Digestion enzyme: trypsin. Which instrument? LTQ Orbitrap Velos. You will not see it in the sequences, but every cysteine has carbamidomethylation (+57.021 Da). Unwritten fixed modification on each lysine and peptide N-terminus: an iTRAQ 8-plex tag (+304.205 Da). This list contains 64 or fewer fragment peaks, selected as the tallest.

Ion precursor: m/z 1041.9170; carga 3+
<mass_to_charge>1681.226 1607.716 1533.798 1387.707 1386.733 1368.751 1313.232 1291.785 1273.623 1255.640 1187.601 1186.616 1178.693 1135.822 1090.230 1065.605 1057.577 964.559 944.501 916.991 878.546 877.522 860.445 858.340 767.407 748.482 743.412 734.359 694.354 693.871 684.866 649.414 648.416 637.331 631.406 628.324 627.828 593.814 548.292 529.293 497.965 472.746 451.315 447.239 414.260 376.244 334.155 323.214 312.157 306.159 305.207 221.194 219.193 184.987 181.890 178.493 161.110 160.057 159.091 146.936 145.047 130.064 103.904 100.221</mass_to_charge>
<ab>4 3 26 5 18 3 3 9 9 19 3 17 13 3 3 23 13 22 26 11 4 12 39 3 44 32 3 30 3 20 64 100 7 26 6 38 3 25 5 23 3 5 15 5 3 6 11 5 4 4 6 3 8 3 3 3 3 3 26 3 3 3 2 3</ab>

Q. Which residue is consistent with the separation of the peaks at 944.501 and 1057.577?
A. The peaks are 113.076 apart, matching leucine or isoleucine (L/I) with residue mass 113.084.

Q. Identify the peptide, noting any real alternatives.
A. AGDGEPLLESLFWLLLTSEVPTK - confident

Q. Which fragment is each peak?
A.
imm. W 159.091
internal FW-CO 306.159
internal FW 334.155
b1 376.244
internal LFW 447.239
y1 451.315
b3 548.292
y3-H2O 631.406
y3 649.414
b5 734.359
y4 748.482
y5 877.522
b7 944.501
y6 964.559
b8 1057.577
y7 1065.605
y8 1178.693
b9 1186.616
b10-H2O 1255.640
y9 1291.785
b11 1386.733
b12 1533.798

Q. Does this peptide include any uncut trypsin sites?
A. Zero missed sites.

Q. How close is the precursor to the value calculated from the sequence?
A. Using the theoretical m/z of 1041.9194, one obtains an error of -2.3 ppm.

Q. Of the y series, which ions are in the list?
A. y1, y3, y4, y5, y6, y7, y8 and y9.

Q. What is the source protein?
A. Citrate synthase (PHATRDRAFT_30145, B7G9P5), residues 116 to 138.